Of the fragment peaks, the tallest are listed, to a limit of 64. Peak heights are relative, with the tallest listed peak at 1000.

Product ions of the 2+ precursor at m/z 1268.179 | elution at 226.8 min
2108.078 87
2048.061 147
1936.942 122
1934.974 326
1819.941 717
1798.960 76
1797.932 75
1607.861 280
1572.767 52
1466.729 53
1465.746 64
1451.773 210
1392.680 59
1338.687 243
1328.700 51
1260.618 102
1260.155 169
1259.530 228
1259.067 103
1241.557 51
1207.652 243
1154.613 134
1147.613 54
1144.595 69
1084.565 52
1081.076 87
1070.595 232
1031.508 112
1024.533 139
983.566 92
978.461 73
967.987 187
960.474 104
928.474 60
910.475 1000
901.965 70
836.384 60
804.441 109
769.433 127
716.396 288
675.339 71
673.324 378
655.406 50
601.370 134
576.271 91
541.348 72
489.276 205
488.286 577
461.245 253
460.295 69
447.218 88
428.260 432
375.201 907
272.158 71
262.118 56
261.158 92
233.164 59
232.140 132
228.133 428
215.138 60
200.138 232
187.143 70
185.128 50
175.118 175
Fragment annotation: 175.118: y1+, 187.143: int(TI-CO), 200.138: a2+, 215.138: int(TI), 228.133: b2+, 232.140: y2+, 233.164: int(LF-CO), 261.158: int(LF), 375.201: b3+, 428.260: y4+, 488.286: b4+, 541.348: y5+, 601.370: b5+, 716.396: b6+, 769.433: y7+, 804.441: y15++, 901.965: y17-NH3++, 910.475: y17++, 928.474: b8+, 967.987: y18++, 983.566: y9+, 1024.533: y19++, 1070.595: y10+, 1081.076: y20++, 1084.565: b10+, 1154.613: y21++, 1207.652: y11+, 1328.700: b12+, 1338.687: y12+, 1451.773: y13+, 1465.746: b13+, 1607.861: y15+, 1819.941: y17+, 1934.974: y18+, 2048.061: y19+, 2108.078: b19+
Ranking: {"(cam)-GLFIIDPDGVIMHSTINNLPVGR": "40%", "other": "60%"}
Measured neutral mass: 2534.343 Da

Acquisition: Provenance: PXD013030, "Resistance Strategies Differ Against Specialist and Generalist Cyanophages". Conditions of this sample: organism: Synechococcus; treatment: cyanophage infection. Enzymatic digestion was performed using trypsin. Precursors were fragmented using HCD; instrument: Q Exactive.